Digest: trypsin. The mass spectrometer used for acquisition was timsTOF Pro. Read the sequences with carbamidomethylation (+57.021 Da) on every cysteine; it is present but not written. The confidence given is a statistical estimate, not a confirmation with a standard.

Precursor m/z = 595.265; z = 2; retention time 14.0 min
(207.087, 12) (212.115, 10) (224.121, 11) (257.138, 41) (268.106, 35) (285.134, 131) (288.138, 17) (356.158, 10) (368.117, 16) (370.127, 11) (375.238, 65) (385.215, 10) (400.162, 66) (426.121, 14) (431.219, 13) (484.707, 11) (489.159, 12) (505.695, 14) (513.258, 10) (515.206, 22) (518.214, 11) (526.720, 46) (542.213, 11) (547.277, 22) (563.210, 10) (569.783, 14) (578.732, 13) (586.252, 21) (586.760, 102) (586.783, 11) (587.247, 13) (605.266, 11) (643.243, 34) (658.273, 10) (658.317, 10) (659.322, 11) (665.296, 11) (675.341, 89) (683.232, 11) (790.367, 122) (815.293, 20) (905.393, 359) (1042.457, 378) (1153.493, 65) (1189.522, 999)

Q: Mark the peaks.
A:
* 375.238 = y3 +VTR
* 547.277 = y5 +GD
* 675.341 = y6 +Q
* 790.367 = y7 +D
* 905.393 = y8 +D
* 1042.457 = y9 +H
* 285.134 = b2 +FH
* 400.162 = b3 +D
* 643.243 = b5 +DQ
* 815.293 = b7 +GD
* 658.317 = y6-NH3
* 683.232 = b6-NH3
* 257.138 = a2
* 586.252 = precursor-H2O^2+
* 586.760 = precursor-NH3^2+
* 1189.522 = precursor
* 368.117 = internal-HDD

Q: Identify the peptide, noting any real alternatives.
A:
* FHDDQGDVTR, 99%

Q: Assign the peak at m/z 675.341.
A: The ion at m/z 675.341 is y6, corresponding to the last 6 residues (QGDVTR), charge 1+.